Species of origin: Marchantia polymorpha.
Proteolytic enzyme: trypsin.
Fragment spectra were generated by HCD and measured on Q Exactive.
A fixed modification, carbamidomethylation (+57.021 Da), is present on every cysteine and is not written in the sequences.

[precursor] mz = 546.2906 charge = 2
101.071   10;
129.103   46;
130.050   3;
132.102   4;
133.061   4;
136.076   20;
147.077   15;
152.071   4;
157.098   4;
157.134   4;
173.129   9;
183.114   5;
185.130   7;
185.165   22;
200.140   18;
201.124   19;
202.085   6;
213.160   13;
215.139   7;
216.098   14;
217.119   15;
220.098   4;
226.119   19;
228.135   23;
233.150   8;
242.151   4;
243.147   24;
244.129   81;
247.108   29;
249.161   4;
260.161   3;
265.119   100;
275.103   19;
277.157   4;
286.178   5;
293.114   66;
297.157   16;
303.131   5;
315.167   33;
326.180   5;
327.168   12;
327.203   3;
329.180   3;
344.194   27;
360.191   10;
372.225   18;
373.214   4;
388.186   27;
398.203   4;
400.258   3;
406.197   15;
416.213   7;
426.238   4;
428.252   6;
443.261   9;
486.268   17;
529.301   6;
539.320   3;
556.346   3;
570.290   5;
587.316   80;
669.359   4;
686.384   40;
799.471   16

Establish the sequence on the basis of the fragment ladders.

Since the precursor at m/z 546.2906 has charge 2+, its neutral mass is 1090.567 Da.

Reading the y ions from the C-terminus, with water plus a proton (19.018) as the start:
y1 147.077: +128.059 = Q
y2 244.129: +97.052 = P
y3 372.225: +128.096 = K
y4 486.268: +114.043 = N
y5 587.316: +101.048 = T
y6 686.384: +99.068 = V
y7 799.471: +113.087 = L/I
Between the last y ion and the whole peptide (MH+): 292.10 = possibly E + Y

The b ions, taken from the N-terminus, build up from a proton (1.007):
b2 293.114: +292.107 = possibly E + Y
b3 406.197: +113.083 = L/I

Reading, N- to C-terminus: {292.107}LVTNKPQ (unresolved stretches are given as masses). Read L as L or I.

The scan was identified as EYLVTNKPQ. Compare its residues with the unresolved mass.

292.107: EY, 292.106 by calculation
Total: 1090.566 Da calculated, 1090.567 Da from the precursor.

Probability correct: 0.99
Explained peaks:
101.07  Imm-Q
130.05  y1-NH3
136.08  Imm-Y
147.08  y1
173.13  VT-CO internal
183.11  VT-H2O internal
185.17  LV-CO internal
201.12  VT internal
213.16  LV internal
216.10  TN internal
226.12  y2-H2O
243.15  NK internal
244.13  y2
249.16  YL-CO internal
265.12  a2
275.10  b2-H2O
277.16  YL internal
293.11  b2
297.16  VTN-H2O internal
315.17  VTN internal
326.18  TNK-H2O internal
344.19  TNK internal
372.23  y3
388.19  b3-H2O
406.20  b3
416.21  b7-NH3++
428.25  LVTN internal
443.26  VTNK internal
486.27  y4
570.29  y5-NH3
587.32  y5
669.36  y6-NH3
686.38  y6
799.47  y7